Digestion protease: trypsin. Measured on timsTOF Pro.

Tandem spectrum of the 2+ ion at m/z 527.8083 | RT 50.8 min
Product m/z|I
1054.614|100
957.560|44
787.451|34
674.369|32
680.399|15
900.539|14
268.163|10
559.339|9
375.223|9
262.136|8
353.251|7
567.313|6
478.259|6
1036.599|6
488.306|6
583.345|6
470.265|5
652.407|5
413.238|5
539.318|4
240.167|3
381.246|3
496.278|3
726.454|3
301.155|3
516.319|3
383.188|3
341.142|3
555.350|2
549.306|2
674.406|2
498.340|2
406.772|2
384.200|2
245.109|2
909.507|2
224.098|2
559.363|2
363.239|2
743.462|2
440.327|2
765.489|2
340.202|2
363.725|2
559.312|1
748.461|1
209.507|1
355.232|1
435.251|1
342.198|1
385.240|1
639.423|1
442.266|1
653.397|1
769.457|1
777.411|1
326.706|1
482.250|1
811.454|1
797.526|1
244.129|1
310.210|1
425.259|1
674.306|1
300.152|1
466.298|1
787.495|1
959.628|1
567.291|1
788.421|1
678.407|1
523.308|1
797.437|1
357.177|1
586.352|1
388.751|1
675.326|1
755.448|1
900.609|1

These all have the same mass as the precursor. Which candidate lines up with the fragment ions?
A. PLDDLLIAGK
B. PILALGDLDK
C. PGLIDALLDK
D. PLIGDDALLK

Answer C: PGLIDALLDK.

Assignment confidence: very high, 99%
Peak annotations: 1054.614 parent | 957.560 y9 | 787.451 y7 | 674.369 y6 | 680.399 b7 | 900.539 y8 | 268.163 b3 | 559.339 y5 | 375.223 y3 | 262.136 y2 | 353.251 a4 | 567.313 b6 | 478.259 b5-H2O | 488.306 y4 | 413.238 internal LIDA | 539.318 a6 | 240.167 a3 | 381.246 b4 | 496.278 b5 | 549.306 b6-H2O | 245.109 y2-NH3 | 363.239 b4-H2O | 442.266 y8-NH3^2 | 244.129 y2-H2O | 300.152 internal IDA